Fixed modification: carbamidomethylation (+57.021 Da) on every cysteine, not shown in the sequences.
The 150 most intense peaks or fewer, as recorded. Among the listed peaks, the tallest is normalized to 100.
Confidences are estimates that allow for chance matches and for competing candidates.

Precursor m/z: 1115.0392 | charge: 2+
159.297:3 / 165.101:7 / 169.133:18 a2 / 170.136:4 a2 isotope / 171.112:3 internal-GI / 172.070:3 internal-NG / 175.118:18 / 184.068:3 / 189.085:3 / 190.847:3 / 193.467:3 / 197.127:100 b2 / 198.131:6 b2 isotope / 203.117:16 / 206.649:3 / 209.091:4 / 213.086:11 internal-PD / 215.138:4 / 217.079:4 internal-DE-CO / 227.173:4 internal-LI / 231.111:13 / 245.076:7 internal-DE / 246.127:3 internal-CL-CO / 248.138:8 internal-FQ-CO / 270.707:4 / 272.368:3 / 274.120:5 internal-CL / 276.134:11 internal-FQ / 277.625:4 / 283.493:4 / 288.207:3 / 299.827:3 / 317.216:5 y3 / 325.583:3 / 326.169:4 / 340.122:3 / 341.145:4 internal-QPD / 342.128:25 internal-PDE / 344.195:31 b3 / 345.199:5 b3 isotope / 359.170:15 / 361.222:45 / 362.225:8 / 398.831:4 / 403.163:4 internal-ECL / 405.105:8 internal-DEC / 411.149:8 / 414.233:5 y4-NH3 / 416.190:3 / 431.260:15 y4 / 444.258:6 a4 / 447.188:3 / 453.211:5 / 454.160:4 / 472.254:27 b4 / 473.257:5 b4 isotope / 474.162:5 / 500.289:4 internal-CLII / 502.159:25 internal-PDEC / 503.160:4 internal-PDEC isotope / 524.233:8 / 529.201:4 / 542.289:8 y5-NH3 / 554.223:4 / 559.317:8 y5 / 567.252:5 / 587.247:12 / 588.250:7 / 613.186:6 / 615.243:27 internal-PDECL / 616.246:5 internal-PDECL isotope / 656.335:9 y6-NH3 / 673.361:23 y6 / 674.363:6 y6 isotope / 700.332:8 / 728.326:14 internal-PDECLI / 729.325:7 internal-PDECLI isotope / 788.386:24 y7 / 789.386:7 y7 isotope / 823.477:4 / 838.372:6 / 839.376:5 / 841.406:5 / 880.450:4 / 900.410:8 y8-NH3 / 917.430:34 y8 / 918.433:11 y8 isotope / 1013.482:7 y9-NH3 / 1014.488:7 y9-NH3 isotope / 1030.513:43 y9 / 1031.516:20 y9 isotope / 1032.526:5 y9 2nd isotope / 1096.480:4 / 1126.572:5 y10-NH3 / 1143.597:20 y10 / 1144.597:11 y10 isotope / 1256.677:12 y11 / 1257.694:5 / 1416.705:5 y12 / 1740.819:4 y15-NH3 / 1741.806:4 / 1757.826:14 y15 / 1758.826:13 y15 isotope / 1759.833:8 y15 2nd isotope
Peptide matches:
1. (+26)-LGFQPDECLIIEDNQNGIK (prob. 0.90)
Mass error: -6.5 ppm; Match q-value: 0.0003; Precursor neutral mass: 2228.064 Da; Stretches of unproven order: L1-G2, P5-E7, G17-K19

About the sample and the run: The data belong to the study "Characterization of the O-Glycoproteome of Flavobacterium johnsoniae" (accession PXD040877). The origin of the sample is Flavobacterium johnsoniae UW101. Sample details: strain: UW101; material: soluble fraction; extract: SDS-PAGE gel bands, trypsin digest. The sample was digested using trypsin. MS instrument: Orbitrap Fusion Lumos.